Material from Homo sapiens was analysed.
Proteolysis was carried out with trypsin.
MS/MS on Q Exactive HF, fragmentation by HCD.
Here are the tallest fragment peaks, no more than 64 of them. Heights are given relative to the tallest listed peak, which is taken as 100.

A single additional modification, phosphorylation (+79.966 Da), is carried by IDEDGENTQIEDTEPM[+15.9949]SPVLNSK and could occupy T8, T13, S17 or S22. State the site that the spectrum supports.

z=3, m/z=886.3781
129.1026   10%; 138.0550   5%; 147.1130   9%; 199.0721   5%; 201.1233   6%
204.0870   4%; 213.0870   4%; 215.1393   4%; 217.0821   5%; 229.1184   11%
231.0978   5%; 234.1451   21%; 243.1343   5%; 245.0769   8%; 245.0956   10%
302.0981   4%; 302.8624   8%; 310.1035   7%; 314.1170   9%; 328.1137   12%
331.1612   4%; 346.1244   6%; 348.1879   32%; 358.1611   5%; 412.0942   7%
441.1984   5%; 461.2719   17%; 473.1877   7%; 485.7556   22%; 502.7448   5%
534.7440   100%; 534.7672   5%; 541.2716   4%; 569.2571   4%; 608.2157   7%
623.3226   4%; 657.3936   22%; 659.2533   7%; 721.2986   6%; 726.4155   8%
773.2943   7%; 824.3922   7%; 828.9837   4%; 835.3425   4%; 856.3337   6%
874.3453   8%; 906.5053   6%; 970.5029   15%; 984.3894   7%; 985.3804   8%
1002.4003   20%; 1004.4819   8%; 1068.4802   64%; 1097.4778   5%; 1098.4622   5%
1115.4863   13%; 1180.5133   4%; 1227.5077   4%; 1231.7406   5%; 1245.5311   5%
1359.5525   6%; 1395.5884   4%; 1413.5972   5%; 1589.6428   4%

The modification sits at S17, so the peptide is IDEDGENTQIEDTEPM[+15.9949]S[+79.9663]PVLNSK. Checked against y9^2+ at 534.7440, y7 at 824.3922 and y9 at 1068.4802: S17 fits, no fit for T13. It is S17, and not S22, that fits y2 at 234.1451, y3 at 348.1879 and y6 at 657.3936. The site that agrees with y9^2+ at 534.7440, b9 at 1002.4003 and y9 at 1068.4802 is S17 and not T8.

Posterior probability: 0.99
Identified fragments: 129.1026 y1-H2O, 147.1130 y1, 199.0721 int(DT-H2O), 201.1233 a2, 213.0870 int(TE-H2O), 215.1393 int(IE-CO), 217.0821 int(DT), 229.1184 b2, 231.0978 int(TE), 234.1451 y2, 243.1343 int(IE), 245.0769 int(DE), 245.0956 int(PM[+15.9949]), 302.0981 int(EDG), 328.1137 int(EDT-H2O), 331.1612 y3-NH3, 346.1244 int(EDT), 348.1879 y3, 358.1611 b3, 412.0942 int(PM[+15.9949]S[+79.9663]), 461.2719 y4, 473.1877 b4, 485.7556 y9-H3PO4^2+, 502.7448 y9-CH4SO^2+, 534.7440 y9^2+, 608.2157 int(PM[+15.9949]S[+79.9663]PV), 657.3936 y6, 659.2533 b6, 721.2986 int(PM[+15.9949]S[+79.9663]PVL), 726.4155 y7-H3PO4, 773.2943 b7, 824.3922 y7, 856.3337 b8-H2O, 874.3453 b8, 970.5029 y9-H3PO4, 984.3894 b9-H2O, 985.3804 b9-NH3, 1002.4003 b9, 1004.4819 y9-CH4SO, 1068.4802 y9, 1097.4778 b10-H2O, 1098.4622 b10-NH3, 1115.4863 b10, 1227.5077 b11-NH3, 1359.5525 b12, 1395.5884 y12-H2O, 1413.5972 y12, 1589.6428 b14